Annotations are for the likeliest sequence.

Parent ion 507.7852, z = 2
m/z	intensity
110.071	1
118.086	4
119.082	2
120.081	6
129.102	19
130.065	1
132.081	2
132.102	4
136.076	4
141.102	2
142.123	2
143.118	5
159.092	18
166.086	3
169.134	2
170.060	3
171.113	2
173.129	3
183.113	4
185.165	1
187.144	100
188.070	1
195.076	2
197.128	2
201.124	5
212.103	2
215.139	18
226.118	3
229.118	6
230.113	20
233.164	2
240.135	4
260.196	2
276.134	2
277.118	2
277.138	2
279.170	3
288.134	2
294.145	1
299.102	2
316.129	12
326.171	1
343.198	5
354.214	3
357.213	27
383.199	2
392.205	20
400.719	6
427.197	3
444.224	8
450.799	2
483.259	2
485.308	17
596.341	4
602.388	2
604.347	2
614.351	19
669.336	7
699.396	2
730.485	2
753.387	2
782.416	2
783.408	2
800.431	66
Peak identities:
132.102  y1
357.213  y4
485.308  y5
614.351  y6
800.431  y7
400.719  y7++
215.139  b2
596.341  y6-H2O
782.416  y7-H2O
783.408  y7-NH3
392.205  y7-NH3++
197.128  b2-H2O
187.144  a2
226.118  int(PGA)
288.134  int(WE-CO)
316.129  int(WE)
354.214  int(KPGA)
444.224  int(WEK)
159.092  imm. W
Rank 1: TLWEKPGAI
Reliability: 0.99
Alternatives: none close
Modified residues: none; Error: +1.2 ppm; Matched intensity: 68%; Bond coverage: 5 of 8; Source protein: L-serine dehydratase/L-threonine deaminase (SDS, P20132); Organism: Homo sapiens; Measured neutral mass: 1013.556 Da

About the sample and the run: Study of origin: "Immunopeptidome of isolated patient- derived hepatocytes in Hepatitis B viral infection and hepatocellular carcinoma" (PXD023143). The biological material was derived from Homo sapiens. Data were acquired on peptides that had not been treated with a protease. For these measurements the instrument was Orbitrap Fusion Lumos and fragmentation was done by HCD.